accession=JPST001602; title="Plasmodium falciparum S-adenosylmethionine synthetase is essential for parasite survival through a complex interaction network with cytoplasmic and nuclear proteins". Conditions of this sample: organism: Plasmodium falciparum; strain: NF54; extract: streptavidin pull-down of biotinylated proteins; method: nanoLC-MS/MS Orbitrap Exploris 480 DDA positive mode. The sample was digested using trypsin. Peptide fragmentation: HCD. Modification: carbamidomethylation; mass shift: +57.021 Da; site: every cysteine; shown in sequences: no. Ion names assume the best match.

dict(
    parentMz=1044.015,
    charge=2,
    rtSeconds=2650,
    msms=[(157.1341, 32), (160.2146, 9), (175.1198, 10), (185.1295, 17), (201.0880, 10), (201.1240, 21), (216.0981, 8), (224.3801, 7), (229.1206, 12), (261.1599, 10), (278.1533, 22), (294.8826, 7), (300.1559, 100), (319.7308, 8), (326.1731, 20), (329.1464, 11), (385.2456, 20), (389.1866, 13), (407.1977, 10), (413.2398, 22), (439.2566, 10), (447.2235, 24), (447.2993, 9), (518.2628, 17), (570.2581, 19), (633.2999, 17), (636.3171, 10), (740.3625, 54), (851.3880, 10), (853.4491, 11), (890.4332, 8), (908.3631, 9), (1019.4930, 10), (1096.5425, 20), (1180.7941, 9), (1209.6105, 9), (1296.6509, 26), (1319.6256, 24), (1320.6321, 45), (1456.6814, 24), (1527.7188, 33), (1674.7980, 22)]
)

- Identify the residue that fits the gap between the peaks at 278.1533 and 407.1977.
  The spacing of 129.0444 matches glutamate (E), whose residue mass is 129.0426.

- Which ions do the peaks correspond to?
  278.1533	y2
407.1977	y3
570.2581	y4
740.3625	y6
853.4491	y7
1096.5425	y9
1209.6105	y10
1296.6509	y11
1456.6814	y12
1527.7188	y13
1674.7980	y14
185.1295	b2
300.1559	b3
413.2398	b4
389.1866	y3-H2O
157.1341	a2
385.2456	a4
201.1240	int(SL)
229.1206	int(ID)
261.1599	int(IF)
447.2235	int(DIFA)

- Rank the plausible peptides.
  AIDIFACSLDQIGLYEMK - confident